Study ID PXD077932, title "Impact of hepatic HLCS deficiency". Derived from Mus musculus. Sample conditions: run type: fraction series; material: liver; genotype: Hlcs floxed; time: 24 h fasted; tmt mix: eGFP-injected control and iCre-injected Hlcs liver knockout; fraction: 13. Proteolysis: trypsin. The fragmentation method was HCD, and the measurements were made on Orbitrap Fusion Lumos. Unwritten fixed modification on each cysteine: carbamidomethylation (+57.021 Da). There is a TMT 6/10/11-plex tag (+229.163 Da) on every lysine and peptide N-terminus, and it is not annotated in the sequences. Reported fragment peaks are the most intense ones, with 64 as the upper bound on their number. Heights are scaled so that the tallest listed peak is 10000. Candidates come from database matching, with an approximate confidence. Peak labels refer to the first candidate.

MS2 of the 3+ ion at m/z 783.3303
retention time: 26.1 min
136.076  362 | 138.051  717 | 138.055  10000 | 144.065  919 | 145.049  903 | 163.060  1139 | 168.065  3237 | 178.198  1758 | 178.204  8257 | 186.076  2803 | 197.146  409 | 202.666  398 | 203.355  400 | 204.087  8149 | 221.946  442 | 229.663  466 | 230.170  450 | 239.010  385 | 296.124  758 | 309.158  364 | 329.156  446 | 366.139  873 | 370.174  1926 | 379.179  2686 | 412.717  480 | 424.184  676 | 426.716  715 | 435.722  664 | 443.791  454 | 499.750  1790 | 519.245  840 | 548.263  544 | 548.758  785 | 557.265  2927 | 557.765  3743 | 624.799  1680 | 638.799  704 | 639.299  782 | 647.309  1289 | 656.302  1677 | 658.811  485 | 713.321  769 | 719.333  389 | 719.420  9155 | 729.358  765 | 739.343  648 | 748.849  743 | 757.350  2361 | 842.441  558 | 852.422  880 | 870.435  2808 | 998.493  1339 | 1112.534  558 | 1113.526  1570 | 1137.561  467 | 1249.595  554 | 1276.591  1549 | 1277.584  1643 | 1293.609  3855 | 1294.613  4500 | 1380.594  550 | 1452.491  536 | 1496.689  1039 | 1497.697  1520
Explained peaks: none made
Proposed sequence: no reliable match